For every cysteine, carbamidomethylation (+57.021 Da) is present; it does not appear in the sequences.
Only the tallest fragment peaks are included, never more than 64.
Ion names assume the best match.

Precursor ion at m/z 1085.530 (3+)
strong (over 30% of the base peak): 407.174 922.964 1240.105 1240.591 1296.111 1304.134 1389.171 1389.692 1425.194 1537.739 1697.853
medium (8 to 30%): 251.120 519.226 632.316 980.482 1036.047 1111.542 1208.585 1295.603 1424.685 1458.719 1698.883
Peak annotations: a2+ at 251.120 | b3+ at 407.174 | y17++ at 922.964 | y18++ at 980.482 | y20++ at 1111.542 | y11+ at 1208.585 | y23++ at 1240.105 | b12+ at 1295.603 | y24++ at 1304.134 | y26++ at 1389.171 | y27++ at 1424.685 | y27++ isotope at 1425.194 | y13+ at 1458.719 | y16+ at 1697.853
Proposed sequence: FMQAGIQGAEYVDFPAAHLSNVEIGEAFSR (confidence 0.60); else FMQAGIKGAEYVDFPAAHLSNVEIGEAFSR (confidence 0.30)
Different peptides fit this precursor.

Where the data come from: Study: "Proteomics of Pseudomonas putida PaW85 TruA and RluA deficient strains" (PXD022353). Sample origin: Pseudomonas putida KT2440. Recorded for this sample: strain: PaW85 (KT2440 isogenic); material: whole cells; genotype: truA deletion; medium: M9 glucose + casamino acids; time: mid-log phase. Digestion protease: trypsin. The instrument was LTQ Orbitrap XL.